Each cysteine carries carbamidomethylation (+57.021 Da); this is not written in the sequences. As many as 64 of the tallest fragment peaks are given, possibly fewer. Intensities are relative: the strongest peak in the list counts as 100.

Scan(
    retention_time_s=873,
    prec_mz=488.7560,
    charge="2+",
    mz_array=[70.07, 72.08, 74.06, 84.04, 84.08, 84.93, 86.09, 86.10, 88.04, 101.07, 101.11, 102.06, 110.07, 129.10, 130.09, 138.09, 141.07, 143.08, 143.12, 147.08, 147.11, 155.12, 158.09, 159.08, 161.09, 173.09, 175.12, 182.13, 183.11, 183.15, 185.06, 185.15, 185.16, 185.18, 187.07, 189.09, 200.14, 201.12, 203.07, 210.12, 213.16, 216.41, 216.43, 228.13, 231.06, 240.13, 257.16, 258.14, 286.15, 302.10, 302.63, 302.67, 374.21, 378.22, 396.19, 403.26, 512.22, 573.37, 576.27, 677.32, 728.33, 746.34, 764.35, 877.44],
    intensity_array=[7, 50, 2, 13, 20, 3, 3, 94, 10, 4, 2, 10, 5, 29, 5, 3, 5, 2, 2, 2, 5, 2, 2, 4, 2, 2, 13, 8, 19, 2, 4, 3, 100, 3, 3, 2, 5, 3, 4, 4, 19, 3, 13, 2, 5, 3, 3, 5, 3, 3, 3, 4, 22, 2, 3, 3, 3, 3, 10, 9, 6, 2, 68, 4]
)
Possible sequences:
1) VISTSDAQR (99%)
Mods: none | Monoisotopic mass: 975.4985 Da | Precursor error: -1.1 ppm | Bond coverage: 6 of 8
Peaks accounted for:
* 185.16 = a2
* 86.10 = imm. L/I
* 764.35 = y7
* 72.08 = imm. V
* 374.21 = y3
* 183.11 = internal IS-H2O
* 213.16 = b2
* 175.12 = y1
* 84.04 = imm. Q-NH3
* 576.27 = y5
* 88.04 = imm. D
* 677.32 = y6
* 877.44 = y8
* 185.06 = internal SD-H2O
* 159.08 = internal DA-CO
* 101.07 = imm. Q
* 203.07 = internal SD
* 201.12 = internal IS
* 286.15 = y2-NH3
* 187.07 = internal DA
* 189.09 = internal ST
* 746.34 = y7-H2O
* 74.06 = imm. T
* 161.09 = internal ST-CO
* 158.09 = y1-NH3

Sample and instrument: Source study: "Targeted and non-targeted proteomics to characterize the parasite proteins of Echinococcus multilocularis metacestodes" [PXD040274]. Sample: Echinococcus multilocularis. Conditions of this sample: material: metacestode vesicle tissue; method: nanoLC C18, Q Exactive, data-dependent label-free. Protein digestion was performed with trypsin. How were the ions fragmented? By HCD.